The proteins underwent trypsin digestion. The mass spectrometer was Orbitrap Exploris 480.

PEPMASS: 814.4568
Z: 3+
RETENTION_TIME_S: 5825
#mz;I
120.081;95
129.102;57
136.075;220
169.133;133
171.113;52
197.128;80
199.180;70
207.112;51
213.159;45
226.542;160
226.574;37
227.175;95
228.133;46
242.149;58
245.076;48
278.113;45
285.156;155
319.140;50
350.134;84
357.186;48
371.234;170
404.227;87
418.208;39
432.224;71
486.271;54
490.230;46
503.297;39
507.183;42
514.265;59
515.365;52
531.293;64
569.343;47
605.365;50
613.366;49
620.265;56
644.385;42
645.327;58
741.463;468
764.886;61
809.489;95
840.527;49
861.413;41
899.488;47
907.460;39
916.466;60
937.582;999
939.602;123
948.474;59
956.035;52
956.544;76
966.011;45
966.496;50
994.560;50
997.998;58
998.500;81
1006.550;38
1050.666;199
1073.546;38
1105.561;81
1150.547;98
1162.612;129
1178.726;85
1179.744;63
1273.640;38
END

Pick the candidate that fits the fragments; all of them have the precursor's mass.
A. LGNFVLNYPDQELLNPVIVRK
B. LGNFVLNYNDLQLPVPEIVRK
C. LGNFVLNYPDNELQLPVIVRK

Answer: B

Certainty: 99%
Peaks accounted for: y8 937.58 | y6 741.46 | imm Y 136.08 | y9 1050.67 | y6(2+) 371.23 | b3 285.16 | internal PV-CO 169.13 | b10 1150.55 | imm F 120.08 | a4 404.23 | y10 1178.73 | internal PV 197.13 | y16(2+) isotope 956.54 | b4 432.22 | b5 531.29 | b5-NH3 514.27 | internal LQ 242.15 | y1-H2O 129.10 | y16(2+) 956.04 | b2 171.11 | y4 515.37 | internal GNF 319.14 | y7 840.53 | y15(2+) 899.49 | internal LN 228.13 | internal NY 278.11 | internal VL 213.16 | internal NYND 507.18 | a5 503.30 | internal GNFV 418.21